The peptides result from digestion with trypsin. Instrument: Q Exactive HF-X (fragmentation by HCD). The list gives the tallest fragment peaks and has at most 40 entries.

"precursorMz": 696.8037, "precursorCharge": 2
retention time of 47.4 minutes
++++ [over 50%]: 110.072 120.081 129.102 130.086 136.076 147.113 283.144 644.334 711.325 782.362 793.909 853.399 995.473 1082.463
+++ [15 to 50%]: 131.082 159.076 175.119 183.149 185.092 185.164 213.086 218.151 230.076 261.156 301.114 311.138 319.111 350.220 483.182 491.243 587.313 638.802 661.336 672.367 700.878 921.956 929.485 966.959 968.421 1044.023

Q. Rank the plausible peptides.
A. FYNDAAGYAMNR
Confidence in the match: 0.99

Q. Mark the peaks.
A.
- imm F, 120.081
- imm Y, 136.076
- y(1), 175.119
- a(2), 283.144
- int NDA, 301.114
- b(2), 311.138
- y(4), 491.243
- y(6), 711.325
- y(7), 782.362
- y(8), 853.399
- y(9), 968.421
- y(10), 1082.463

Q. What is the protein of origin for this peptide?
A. E3 ubiquitin-protein ligase MYCBP2 (Mycbp2, Q7TPH6), residues 4598 to 4609.